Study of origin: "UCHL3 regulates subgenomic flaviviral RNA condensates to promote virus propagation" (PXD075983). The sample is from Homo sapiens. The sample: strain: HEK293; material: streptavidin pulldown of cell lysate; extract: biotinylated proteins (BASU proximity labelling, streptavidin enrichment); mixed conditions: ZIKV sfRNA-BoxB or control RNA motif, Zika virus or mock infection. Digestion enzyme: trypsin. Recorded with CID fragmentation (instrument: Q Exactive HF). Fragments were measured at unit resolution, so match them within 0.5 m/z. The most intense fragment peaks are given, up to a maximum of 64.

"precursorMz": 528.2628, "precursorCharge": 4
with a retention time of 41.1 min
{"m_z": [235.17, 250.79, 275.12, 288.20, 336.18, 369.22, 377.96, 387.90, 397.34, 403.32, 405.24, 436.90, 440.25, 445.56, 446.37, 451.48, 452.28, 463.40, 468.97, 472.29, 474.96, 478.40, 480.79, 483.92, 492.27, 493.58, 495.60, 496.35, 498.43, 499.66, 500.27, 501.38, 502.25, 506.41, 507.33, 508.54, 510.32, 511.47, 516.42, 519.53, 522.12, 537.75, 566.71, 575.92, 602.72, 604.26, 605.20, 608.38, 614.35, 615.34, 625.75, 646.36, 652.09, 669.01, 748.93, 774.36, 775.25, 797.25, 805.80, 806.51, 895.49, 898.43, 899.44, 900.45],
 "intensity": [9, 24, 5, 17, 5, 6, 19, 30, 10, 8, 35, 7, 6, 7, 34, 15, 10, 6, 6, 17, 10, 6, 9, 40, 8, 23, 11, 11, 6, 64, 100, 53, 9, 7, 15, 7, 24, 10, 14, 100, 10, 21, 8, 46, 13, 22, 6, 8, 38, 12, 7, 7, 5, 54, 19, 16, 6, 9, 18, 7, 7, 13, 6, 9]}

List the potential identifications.
1) HPSK[TMTpro]PDPSGEC[Carbamidomethyl]NPDLR, 0.99

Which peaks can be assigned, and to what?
{"y2": 288.20, "y3": 403.32, "y4": 500.27, "y4^2+": 250.79, "y5": 614.35, "y6": 774.36, "y6^2+": 387.90, "y8^2+": 480.79, "b2": 235.17, "b4^2+": 377.96, "b6^2+": 483.92, "b8^2+": 575.92, "b9^2+": 604.26, "b10^2+": 669.01, "b10^3+": 446.37, "b11^2+": 748.93, "b11^3+": 499.66, "b12^2+": 805.80, "b12^3+": 537.75, "y5 M+1": 615.34, "y6 M+1": 775.25}

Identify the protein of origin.
Histone-binding protein RBBP4 (RBBP4, Q09028), residues 157 to 172.

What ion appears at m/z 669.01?
It is b10^2+ at m/z 669.01: the first 10 residues (HPSKPDPSGE), charge 2+.

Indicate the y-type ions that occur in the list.
y2, y3, y4, y5, y6 and y8.